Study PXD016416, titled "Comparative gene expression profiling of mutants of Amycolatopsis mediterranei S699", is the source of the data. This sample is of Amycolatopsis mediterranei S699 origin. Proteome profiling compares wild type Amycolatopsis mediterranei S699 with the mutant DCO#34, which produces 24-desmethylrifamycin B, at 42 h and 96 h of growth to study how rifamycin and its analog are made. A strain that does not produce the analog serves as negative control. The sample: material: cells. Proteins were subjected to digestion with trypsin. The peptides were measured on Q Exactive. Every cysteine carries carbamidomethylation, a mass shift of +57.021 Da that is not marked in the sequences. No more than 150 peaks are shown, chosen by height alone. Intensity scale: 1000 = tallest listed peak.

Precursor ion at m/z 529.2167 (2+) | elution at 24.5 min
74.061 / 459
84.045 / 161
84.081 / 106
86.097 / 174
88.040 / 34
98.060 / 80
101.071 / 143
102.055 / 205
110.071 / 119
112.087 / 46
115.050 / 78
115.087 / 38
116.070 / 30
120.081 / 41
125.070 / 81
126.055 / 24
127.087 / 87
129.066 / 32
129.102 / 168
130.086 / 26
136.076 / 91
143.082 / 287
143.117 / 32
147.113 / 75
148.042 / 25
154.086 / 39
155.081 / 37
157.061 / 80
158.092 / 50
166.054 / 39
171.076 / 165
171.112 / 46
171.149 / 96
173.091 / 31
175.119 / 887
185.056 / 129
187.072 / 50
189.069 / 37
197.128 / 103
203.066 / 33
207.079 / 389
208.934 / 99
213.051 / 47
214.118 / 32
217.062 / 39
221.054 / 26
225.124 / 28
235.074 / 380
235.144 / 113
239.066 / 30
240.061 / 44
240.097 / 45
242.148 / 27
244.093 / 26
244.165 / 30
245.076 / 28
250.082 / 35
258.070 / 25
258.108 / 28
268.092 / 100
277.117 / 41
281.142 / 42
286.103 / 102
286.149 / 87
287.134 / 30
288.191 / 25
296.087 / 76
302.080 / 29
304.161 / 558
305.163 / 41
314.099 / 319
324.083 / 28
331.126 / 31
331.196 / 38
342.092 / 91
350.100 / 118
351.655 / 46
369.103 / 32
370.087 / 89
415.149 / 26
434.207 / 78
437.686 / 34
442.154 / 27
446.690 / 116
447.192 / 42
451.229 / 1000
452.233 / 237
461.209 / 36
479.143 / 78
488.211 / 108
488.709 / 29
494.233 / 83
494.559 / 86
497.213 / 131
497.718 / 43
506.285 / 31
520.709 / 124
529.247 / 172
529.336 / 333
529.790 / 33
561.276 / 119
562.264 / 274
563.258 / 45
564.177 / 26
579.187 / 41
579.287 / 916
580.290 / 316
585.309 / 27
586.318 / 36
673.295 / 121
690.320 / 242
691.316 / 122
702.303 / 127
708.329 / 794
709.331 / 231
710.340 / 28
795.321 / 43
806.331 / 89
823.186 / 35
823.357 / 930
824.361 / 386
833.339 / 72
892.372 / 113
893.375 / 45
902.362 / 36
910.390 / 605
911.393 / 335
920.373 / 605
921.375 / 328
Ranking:
* M(ox)SDEQFER [99%]
Modified residues: oxidation on M1
Elemental formula: C42H64N12O18S
Monoisotopic mass: 1056.4182 Da
Mass error: +0.6 ppm
Matched intensity: 62%
Cleavages seen: 7 of 7
From protein: 3-oxoacyl-[acyl-carrier-protein] reductase (RAM_25155, A0A9R0UA44)
Observed mass: 1056.419 Da
Stretches of unproven order: none
Annotated peaks:
y3	451.229
y6	823.357
y4	579.287
y1	175.119
y5	708.329
y7	910.390
y2	304.161
a2	207.079
y6 M+1	824.361
b2	235.074
y7 M+1	911.393
y4 M+1	580.290
y4-NH3	562.264
y5-H2O	690.320
y3 M+1	452.233
y5 M+1	709.331
imm. E	102.055
b2-CH4SO	171.076
imm. E-H2O	84.045
imm. Q	101.071
prec-CH4SO++	497.213
int(SD-H2O)	185.056
y4-H2O	561.276
b3	350.100
y7-H2O++	446.690
y7-H2O	892.372
b3-CH4SO	286.103
y6-NH3	806.331
y2-H2O	286.149
y3-NH3	434.207
b4	479.143
y1-NH3	158.092
imm. R-NH3	112.087
int(EQ-H2O)	240.097
y7-H2O M+1	893.375
prec-CH4SO++ M+1	497.718
y4-H2O++	281.142
y7-H2O++ M+1	447.192
imm. F	120.081
int(FE)	277.117
y2 M+1	305.163
b2-H2O	217.062
imm. D	88.040
int(SD)	203.066
y2-NH3	287.134
int(EQ)	258.108
y5 M+2	710.340
int(DE)	245.076